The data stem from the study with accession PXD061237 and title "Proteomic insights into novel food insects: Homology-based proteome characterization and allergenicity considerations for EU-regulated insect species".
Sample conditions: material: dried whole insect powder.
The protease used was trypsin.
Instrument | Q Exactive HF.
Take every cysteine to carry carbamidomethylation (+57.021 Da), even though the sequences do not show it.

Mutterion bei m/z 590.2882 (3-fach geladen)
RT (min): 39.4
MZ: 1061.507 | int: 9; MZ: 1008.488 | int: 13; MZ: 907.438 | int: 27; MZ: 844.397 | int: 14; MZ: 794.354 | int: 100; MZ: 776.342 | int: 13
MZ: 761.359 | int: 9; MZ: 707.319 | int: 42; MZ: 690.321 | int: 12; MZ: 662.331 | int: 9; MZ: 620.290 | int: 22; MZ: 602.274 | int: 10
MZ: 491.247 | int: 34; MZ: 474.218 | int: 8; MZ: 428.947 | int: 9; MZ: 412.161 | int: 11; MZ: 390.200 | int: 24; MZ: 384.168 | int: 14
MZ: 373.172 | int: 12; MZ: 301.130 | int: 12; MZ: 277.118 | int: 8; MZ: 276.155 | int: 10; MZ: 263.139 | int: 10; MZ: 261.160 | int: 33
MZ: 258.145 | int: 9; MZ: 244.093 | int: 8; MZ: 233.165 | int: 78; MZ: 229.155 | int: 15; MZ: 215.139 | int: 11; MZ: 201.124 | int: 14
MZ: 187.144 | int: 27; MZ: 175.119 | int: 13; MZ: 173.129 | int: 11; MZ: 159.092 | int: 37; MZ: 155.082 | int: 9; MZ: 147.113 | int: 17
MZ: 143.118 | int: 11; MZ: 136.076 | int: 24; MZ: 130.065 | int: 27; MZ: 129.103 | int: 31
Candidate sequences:
1) LFEGGWATLSSETNEK [0.99]
Modified residues: none; Molecular formula: C78H117N19O28; Intensity explained: 82%; Precursor neutral mass: 1767.843 Da; Order not shown by the fragments: L1-F2, G4-W6, T13-N14
Fragment ions: 794.354 [y(7)], 233.165 [a(2)], 707.319 [y(6)], 159.092 [Imm-W], 491.247 [y(4)], 261.160 [b(2)], 129.103 [y(1)-H2O], 187.144 [TL-CO internal], 907.438 [y(8)], 390.200 [b(3)], 620.290 [y(5)], 147.113 [y(1)], 201.124 [LS internal], 844.397 [b(8)-H2O], 1008.488 [y(9)], 776.342 [y(7)-H2O], 373.172 [y(3)-NH3], 301.130 [GGW internal], 690.321 [b(6)], 173.129 [LS-CO internal], 215.139 [TL internal], 276.155 [y(2)], 602.274 [y(5)-H2O], 1061.507 [y(10)-H2O], 761.359 [b(7)], 258.145 [y(2)-H2O], 662.331 [a(6)], 277.118 [FE internal], 244.093 [NE internal], 474.218 [y(4)-NH3]